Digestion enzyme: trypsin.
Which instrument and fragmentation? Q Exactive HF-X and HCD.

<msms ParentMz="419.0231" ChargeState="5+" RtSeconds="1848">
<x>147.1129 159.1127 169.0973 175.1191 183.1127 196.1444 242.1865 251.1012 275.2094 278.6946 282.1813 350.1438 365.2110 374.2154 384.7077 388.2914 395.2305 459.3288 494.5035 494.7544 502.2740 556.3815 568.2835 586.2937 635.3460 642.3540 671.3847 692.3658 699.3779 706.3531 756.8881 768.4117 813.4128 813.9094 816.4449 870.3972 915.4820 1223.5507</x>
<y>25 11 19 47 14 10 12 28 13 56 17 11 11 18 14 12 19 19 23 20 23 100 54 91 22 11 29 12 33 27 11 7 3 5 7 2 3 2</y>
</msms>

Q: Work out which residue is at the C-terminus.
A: It is arginine (R).

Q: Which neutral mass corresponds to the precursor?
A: 2090.079 Da [(m/z − 1.00728) × 5].

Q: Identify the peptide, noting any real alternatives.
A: VQTHLENPTRYHLQQAR
Assignment confidence: 0.99

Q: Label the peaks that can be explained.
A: 175.1191 y1 | 374.2154 y3 | 502.2740 y4 | 915.4820 y7 | 635.3460 y10++ | 692.3658 y11++ | 756.8881 y12++
Probably co-isolated: ERGGVSLPALKK/3 at m/z 418.92, with 147.1129 y1 | 275.2094 y2 | 388.2914 y3 | 459.3288 y4 | 556.3815 y5 | 586.2937 b6 | 699.3779 b7